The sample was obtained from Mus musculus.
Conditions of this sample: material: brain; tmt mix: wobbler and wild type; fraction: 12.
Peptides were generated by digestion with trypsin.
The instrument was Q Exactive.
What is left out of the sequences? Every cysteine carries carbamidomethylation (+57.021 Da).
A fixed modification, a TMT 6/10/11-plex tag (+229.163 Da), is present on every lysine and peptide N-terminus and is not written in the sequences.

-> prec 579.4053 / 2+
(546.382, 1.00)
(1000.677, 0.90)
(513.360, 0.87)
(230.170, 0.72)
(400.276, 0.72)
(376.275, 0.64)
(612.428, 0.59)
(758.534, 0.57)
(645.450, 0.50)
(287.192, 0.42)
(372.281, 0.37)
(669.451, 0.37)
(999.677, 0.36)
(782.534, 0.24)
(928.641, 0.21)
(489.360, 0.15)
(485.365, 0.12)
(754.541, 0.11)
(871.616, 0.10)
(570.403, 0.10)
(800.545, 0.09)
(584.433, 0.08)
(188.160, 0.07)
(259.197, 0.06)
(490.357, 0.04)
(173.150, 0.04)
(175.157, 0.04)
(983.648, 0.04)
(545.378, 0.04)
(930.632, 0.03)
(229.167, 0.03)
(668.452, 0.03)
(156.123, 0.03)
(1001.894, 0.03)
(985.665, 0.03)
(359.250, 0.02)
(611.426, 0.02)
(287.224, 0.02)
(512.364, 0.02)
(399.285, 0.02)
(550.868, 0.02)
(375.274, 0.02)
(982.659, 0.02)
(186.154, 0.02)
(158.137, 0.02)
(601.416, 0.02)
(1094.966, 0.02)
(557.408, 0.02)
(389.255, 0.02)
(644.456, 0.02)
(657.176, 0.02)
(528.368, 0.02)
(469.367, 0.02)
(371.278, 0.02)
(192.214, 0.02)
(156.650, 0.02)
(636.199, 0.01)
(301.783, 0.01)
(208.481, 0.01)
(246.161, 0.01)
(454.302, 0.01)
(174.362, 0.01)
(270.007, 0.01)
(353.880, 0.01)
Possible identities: {"GILVGIK": "almost certain"}
Modifications: only the fixed ones
Formula: C49[13C]8H102N10[15N]2O12
Calculated mass: 1156.7949 Da
Error: +1.0 ppm
Bonds covered: 6 of 6
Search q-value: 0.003
Neutral mass: 1156.796 Da
Peaks accounted for:
m/z 230.170: intact tag
m/z 259.197: a1
m/z 287.192: b1
m/z 359.250: y1-NH3
m/z 372.281: a2
m/z 376.275: y1
m/z 400.276: b2
m/z 485.365: a3
m/z 489.360: y2
m/z 513.360: b3
m/z 528.368: y3-H2O
m/z 546.382: y3
m/z 570.403: precursor-H2O^2+
m/z 584.433: a4
m/z 612.428: b4
m/z 645.450: y4
m/z 669.451: b5
m/z 754.541: a6
m/z 758.534: y5
m/z 782.534: b6
m/z 871.616: y6